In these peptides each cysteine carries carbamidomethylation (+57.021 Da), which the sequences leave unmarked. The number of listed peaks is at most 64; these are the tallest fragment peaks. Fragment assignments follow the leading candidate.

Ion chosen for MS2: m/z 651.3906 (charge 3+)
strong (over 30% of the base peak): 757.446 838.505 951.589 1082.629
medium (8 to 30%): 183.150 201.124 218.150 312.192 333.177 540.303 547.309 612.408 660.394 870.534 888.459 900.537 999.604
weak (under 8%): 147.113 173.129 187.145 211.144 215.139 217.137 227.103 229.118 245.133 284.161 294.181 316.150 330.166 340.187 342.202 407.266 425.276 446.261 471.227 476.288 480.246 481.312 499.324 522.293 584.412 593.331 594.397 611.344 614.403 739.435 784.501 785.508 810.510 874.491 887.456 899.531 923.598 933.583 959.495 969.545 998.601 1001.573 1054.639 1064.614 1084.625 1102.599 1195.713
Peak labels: y7+ (757.446) | b8+ (838.505) | b9+ (951.589) | b10+ (1082.629) | b6+ (612.408) | y5+ (547.309) | internal-PLTID (540.303) | internal-PLT (312.192) | y2+ (218.150) | y8+ (870.534) | y2-NH3+ (201.124) | internal-LP-CO (183.150) | y6+ (660.394) | y3+ (333.177) | y4+ (446.261) | internal-PLT-H2O (294.181) | internal-LP (211.144) | internal-ID (229.118) | y7-H2O+ (739.435) | b5+ (499.324) | y9+ (1001.573) | internal-PE (227.103) | a9+ (923.598) | b9-H2O+ (933.583) | b10-H2O+ (1064.614) | internal-LPE (340.187) | b6-H2O+ (594.397) | internal-IM-CO (217.137) | internal-PLTIDA (611.344) | y3-NH3+ (316.150) | internal-TID (330.166) | a6+ (584.412) | b11+ (1195.713) | a10+ (1054.639) | internal-IPLT (425.276) | y1+ (147.113) | a8+ (810.510) | internal-PEIM (471.227) | internal-IT (215.139) | b5-H2O+ (481.312) | internal-IT-CO (187.145) | internal-IM (245.133)
Peptide candidates:
1) KGITVLPEIMIPLTIDAK, very high, 99%
Mods: none
Monoisotopic mass: 1951.1428 Da
Protein match: Pyruvate, phosphate dikinase (ppdK, A0A0B7GVS2)
Neutral mass: 1951.150 Da
Order taken from the database: K1-V5, P7-E8

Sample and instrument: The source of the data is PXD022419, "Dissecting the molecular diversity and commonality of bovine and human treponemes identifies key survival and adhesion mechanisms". Recorded for this sample: organism: Treponema phagedenis; material: cell pellet. Cleaved with trypsin. The mass spectrometer used for acquisition was Q Exactive.